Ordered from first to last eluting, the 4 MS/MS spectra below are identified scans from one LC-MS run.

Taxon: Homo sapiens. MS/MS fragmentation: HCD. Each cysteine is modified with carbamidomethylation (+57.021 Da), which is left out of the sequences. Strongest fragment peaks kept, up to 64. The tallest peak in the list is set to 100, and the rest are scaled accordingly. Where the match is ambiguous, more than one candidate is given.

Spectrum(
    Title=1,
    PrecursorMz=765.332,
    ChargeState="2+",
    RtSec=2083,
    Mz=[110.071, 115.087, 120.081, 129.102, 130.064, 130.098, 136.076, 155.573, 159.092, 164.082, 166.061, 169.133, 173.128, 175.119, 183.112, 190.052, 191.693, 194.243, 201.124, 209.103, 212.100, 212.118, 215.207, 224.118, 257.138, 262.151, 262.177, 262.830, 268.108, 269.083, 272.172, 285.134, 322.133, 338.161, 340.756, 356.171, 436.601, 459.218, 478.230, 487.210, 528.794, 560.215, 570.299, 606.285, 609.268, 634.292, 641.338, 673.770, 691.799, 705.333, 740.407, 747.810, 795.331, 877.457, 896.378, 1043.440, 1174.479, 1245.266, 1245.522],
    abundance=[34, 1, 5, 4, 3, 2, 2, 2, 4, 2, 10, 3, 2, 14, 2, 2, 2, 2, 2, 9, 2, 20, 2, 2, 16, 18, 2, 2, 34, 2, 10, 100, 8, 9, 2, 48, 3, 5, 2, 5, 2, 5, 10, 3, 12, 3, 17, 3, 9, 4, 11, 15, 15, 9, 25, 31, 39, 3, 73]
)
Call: FHAMFTGEMSESR
Match confidence: 90%
Chemical formula: C65H96N18O21S2
Fragment assignments: 110.071: H immonium, 120.081: F immonium, 175.119: y(1), 209.103: internal HA, 257.138: a(2), 262.151: y(2), 285.134: b(2), 338.161: b(3)-H2O, 356.171: b(3), 459.218: a(4), 478.230: y(4), 487.210: b(4), 606.285: a(5), 609.268: y(5), 634.292: b(5), 691.799: y(12)^2+, 795.331: y(7), 896.378: y(8), 1043.440: y(9), 1174.479: y(10), 1245.522: y(11)

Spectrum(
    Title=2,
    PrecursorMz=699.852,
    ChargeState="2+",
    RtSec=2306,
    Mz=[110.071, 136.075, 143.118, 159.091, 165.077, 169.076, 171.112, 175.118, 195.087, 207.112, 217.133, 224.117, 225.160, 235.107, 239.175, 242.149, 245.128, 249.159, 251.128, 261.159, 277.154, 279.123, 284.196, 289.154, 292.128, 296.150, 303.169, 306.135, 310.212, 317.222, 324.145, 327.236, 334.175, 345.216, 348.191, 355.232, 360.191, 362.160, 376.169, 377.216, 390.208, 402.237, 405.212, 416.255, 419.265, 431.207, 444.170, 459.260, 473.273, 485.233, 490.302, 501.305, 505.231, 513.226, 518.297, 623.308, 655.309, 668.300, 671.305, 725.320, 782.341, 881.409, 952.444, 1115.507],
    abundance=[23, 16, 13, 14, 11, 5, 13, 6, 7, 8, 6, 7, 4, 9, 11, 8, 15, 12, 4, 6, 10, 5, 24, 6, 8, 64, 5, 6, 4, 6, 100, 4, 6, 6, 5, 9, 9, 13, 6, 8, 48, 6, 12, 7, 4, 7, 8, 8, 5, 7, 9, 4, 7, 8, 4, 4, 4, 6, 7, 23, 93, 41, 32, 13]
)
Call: (ac)-KLYAVGGYDGASR
Match confidence: 99%
Chemical formula: C62H95N17O20
Fragment assignments: 136.075: Y immonium, 143.118: a(1), 171.112: b(1), 175.118: y(1), 207.112: internal YA-CO, 235.107: internal YA, 249.159: internal LY-CO, 277.154: internal LY, 284.196: b(2), 334.175: internal YAV, 348.191: internal LYA, 390.208: y(4), 419.265: a(3), 490.302: a(4), 505.231: y(5), 518.297: b(4), 668.300: y(6), 725.320: y(7), 782.341: y(8), 881.409: y(9), 952.444: y(10), 1115.507: y(11)

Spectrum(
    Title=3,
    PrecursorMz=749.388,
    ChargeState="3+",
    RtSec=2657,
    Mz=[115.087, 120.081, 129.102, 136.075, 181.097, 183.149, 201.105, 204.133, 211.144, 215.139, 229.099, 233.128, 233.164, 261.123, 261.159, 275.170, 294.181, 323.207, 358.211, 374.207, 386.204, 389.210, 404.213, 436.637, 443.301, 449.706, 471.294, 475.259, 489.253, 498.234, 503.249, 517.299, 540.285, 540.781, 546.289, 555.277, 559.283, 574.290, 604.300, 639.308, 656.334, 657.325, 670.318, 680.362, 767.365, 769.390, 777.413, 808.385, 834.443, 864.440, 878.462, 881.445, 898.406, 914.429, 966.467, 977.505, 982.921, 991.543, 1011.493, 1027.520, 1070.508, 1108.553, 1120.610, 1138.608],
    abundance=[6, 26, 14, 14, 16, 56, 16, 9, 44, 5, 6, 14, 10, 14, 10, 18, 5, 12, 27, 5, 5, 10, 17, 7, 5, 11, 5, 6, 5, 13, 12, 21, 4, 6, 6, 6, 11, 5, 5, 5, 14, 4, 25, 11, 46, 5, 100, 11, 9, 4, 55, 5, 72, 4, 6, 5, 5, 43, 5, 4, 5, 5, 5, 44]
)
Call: MPPKGDSGQPLFLTPYIEAGK
Match confidence: 99%
Chemical formula: C103H160N24O30S
Fragment assignments: 120.081: F immonium, 129.102: y(1)-H2O, 136.075: Y immonium, 183.149: internal PL-CO, 201.105: a(2), 204.133: y(2), 211.144: internal PL, 215.139: internal LT, 229.099: b(2), 233.128: internal PY-CO, 233.164: internal LF-CO, 261.123: internal PY, 261.159: internal LF, 275.170: y(3), 323.207: internal PPK, 358.211: internal PLF, 374.207: internal PYI, 386.204: y(4)-H2O, 389.210: y(7)^2+, 404.213: y(4), 449.706: b(9)^2+, 471.294: internal PLFL, 498.234: b(10)^2+, 503.249: internal PYIE, 517.299: y(5), 574.290: internal PYIEA, 680.362: y(6), 777.413: y(7), 878.462: y(8), 898.406: b(9), 991.543: y(9), 1108.553: b(11), 1120.610: y(10)-H2O, 1138.608: y(10)

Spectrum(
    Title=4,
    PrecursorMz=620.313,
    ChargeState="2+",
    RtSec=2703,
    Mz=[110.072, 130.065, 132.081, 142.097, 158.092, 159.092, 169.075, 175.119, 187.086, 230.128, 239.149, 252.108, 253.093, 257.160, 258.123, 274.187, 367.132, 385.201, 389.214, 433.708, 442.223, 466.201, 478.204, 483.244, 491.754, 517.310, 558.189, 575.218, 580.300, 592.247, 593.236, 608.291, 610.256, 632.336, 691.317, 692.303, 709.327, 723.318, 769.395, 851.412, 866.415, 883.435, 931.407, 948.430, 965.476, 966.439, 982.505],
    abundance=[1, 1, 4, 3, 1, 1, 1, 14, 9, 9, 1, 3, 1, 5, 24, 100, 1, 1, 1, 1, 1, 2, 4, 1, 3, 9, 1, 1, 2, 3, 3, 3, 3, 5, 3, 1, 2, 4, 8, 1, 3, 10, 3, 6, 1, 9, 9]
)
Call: AWVNHDKDVR
Match confidence: 99%
Chemical formula: C54H82N18O16
Fragment assignments: 110.072: H immonium, 158.092: y(1)-NH3, 159.092: W immonium, 175.119: y(1), 230.128: a(2), 252.108: internal NH, 253.093: internal HD, 257.160: y(2)-NH3, 258.123: b(2), 274.187: y(2), 367.132: internal NHD, 385.201: y(6)^2+, 389.214: y(3), 433.708: y(7)-NH3^2+, 442.223: y(7)^2+, 466.201: internal VNHD, 483.244: y(8)-NH3^2+, 491.754: y(8)^2+, 517.310: y(4), 580.300: a(5), 608.291: b(5), 632.336: y(5), 723.318: b(6), 769.395: y(6), 851.412: b(7), 866.415: y(7)-NH3, 883.435: y(7), 948.430: b(8)-H2O, 965.476: y(8)-NH3, 966.439: b(8), 982.505: y(8)